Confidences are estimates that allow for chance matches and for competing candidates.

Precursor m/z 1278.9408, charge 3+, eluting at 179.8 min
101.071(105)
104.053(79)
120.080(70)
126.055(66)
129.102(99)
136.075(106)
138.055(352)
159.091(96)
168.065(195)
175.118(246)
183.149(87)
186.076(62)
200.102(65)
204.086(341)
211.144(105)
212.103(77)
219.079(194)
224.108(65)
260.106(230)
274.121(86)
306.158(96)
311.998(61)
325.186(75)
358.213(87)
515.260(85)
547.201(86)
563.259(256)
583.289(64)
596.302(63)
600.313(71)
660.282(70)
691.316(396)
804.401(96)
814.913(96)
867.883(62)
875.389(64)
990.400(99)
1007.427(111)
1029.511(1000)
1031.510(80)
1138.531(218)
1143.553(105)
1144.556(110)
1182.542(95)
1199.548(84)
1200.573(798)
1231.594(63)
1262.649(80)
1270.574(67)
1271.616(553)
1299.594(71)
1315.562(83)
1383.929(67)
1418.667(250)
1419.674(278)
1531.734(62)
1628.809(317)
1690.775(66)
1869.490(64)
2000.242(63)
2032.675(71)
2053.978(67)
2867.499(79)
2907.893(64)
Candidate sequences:
1) SMMQSLSQNPDLAAQMMLNNPLFAGNPQLQEQMR at M+1 | 0.85
2) anything else | 0.15
Modifications: none; Calculated mass: 3832.7827 Da; Intensity explained: 68%; Backbone bonds with an ion: 13 of 33; Measured neutral mass: 3833.801 Da (M+1 peak)
Peak labels: 101.07 [immonium Q], 104.05 [immonium M], 120.08 [immonium F], 175.12 [y1], 183.15 [internal PL-CO], 200.10 [internal AQ], 211.14 [internal PL], 212.10 [internal NP], 219.08 [b2], 260.11 [internal MQ], 306.16 [y2], 325.19 [internal NPL], 358.21 [internal PLF], 515.26 [y8^2+], 547.20 [b5-H2O], 563.26 [y4], 596.30 [internal PQLQE], 600.31 [internal PLFAGN], 660.28 [b6-H2O], 691.32 [y5], 804.40 [y6], 814.91 [y14^2+], 990.40 [b9-NH3], 1007.43 [b9], 1029.51 [y8], 1143.55 [y9], 1144.56 [y9 M+1], 1200.57 [y10], 1271.62 [y11], 1315.56 [b12-NH3], 1418.67 [y12], 1419.67 [y12 M+1], 1628.81 [y14]

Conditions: Derived from Homo sapiens. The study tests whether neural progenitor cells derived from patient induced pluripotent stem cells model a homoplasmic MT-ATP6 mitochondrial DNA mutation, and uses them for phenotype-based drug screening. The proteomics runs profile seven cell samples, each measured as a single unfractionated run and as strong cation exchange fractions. Conditions of this sample: method: strong cation exchange fractionation; extract: strong cation exchange peptide fraction; fraction: SCX fraction 5. Proteins were cut into peptides with trypsin. Fragmentation: HCD.